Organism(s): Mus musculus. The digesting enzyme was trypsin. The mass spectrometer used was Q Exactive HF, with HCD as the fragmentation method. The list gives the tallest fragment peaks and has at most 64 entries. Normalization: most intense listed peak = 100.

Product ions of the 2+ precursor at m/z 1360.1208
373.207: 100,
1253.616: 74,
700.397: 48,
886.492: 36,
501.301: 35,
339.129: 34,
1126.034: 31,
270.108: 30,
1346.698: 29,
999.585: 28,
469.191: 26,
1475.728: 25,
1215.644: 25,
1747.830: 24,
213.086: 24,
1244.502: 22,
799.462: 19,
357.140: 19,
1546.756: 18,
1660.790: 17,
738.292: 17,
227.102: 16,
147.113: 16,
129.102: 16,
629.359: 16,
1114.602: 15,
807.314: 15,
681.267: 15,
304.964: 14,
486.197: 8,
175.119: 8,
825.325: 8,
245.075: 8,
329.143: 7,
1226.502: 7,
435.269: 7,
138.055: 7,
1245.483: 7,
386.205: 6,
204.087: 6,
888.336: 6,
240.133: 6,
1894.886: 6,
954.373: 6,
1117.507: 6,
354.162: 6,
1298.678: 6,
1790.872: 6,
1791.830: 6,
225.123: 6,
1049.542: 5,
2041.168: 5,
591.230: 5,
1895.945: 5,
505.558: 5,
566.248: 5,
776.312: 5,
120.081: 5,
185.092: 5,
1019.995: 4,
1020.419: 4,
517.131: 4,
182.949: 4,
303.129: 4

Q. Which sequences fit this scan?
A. [Gln->pyro-Glu]-QLEDPDGSFSNAEMTDLSVAQKPEK, near certain, 99%

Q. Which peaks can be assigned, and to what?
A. 120.08 (Imm-F), 129.10 (y1-H2O), 147.11 (y1), 185.09 (internal DP-CO), 213.09 (internal DP), 225.12 (b2), 227.10 (internal PE), 245.08 (internal ED), 270.11 (internal PDG), 354.16 (b3), 357.14 (internal PDGS), 373.21 (y3), 386.21 (internal SVAQ), 469.19 (b4), 501.30 (y4), 566.25 (b5), 629.36 (y5), 681.27 (b6), 700.40 (y6), 738.29 (b7), 799.46 (y7), 807.31 (b8-H2O), 825.33 (b8), 886.49 (y8), 954.37 (b9-H2O), 999.59 (y9), 1020.00 (y19(2+)), 1114.60 (y10), 1117.51 (y21-NH3(2+)), 1126.03 (y21(2+)), 1215.64 (y11), 1226.50 (b12-H2O), 1244.50 (b12), 1346.70 (y12), 1475.73 (y13), 1546.76 (y14), 1660.79 (y15), 1747.83 (y16), 1894.89 (y17)

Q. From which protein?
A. Zinc finger CCCH domain-containing protein 14 (Zc3h14, Q8BJ05), residues 572 to 596.

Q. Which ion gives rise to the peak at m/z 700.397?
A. Identity of m/z 700.397: y6 - the last 6 residues (AQKPEK), charge 1+.